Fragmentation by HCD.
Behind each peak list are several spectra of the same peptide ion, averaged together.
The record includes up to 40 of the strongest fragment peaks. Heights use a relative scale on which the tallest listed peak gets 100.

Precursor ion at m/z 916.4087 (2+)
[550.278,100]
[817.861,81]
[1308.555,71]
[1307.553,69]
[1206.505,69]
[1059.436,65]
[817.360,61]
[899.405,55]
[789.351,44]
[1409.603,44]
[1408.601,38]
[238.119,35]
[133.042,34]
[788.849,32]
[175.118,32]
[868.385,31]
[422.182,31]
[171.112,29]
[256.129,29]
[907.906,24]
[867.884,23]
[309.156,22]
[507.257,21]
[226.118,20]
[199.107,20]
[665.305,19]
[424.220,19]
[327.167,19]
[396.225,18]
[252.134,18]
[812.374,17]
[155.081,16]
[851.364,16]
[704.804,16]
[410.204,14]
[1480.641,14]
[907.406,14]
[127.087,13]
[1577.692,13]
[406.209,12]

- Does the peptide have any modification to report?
  Yes, this peptide has carbamidomethylation on C9 and carbamidomethylation on C15.

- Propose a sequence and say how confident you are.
  PTGPATTFC[Carbamidomethyl]SFDKSC[Carbamidomethyl]R
ID confidence: 99%
Other possibilities: nothing close

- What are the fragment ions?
  127.087 internal GP-CO, 133.042 immonium C(cam), 155.081 internal GP, 171.112 a2+, 175.118 y1+, 199.107 b2+, 226.118 internal GPA, 238.119 b3-H2O+, 256.129 b3+, 327.167 internal TGPA, 396.225 a5+, 406.209 b5-H2O+, 422.182 y3+, 424.220 b5+, 507.257 b6-H2O+, 550.278 y4+, 665.305 y5+, 704.804 y11++, 788.849 y13++, 789.351 y13++ iso1, 812.374 y6+, 817.360 y14++, 817.861 y14++ iso1, 867.884 y15++, 868.385 y15++ iso1, 899.405 y7+, 907.406 prec-H2O++, 907.906 prec-H2O++ iso1, 1059.436 y8+, 1206.505 y9+, 1307.553 y10+, 1308.555 y10+ iso1, 1408.601 y11+, 1409.603 y11+ iso1, 1480.641 b14-NH3+

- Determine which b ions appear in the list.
  b2, b3 and b5.